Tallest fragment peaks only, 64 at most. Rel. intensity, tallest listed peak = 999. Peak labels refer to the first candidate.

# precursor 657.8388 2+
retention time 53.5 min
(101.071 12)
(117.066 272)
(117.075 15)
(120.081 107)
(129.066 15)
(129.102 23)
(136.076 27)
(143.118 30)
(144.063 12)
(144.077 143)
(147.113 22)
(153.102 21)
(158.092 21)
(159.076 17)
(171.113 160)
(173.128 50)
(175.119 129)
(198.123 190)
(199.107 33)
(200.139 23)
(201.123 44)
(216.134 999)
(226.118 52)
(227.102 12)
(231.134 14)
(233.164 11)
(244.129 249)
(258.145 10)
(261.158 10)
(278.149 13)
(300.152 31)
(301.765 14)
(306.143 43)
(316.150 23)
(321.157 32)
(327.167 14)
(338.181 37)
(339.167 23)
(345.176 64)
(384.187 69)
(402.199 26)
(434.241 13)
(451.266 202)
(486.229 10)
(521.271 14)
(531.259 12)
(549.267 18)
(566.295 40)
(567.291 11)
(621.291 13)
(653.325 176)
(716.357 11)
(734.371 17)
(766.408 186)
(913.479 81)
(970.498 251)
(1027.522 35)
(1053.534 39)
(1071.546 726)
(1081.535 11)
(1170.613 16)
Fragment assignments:
y1+	175.119
y2+	338.181
y3+	451.266
y4+	566.295
y5+	653.325
y5++	327.167
y6+	766.408
y7+	913.479
y8+	970.498
y9+	1071.546
y10+	1170.613
b2+	244.129
b3+	345.176
b4+	402.199
b5+	549.267
y1-NH3+	158.092
y2-NH3+	321.157
y3-NH3+	434.241
y9-H2O+	1053.534
b2-H2O+	226.118
b4-H2O+	384.187
b5-H2O+	531.259
a1+	117.066
a2+	216.134
a5+	521.271
internal-TG	159.076
internal-VT-CO	173.128
internal-VT	201.123
internal-FL-CO	233.164
internal-VTG	258.145
internal-FL	261.158
internal-TGF	306.143
internal-LSD	316.150
imm(F)	120.081
imm(Y)	136.076
Likeliest peptide: (+57.02)-SVTGFLSDLYR [likely]
Observed mass: 1313.663 Da

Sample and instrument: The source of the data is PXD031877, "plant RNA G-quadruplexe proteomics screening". Material from Arabidopsis thaliana was analysed. Sample conditions: material: 7-day-old seedling lysate. enzyme=trypsin. Analysis was carried out on Q Exactive HF-X.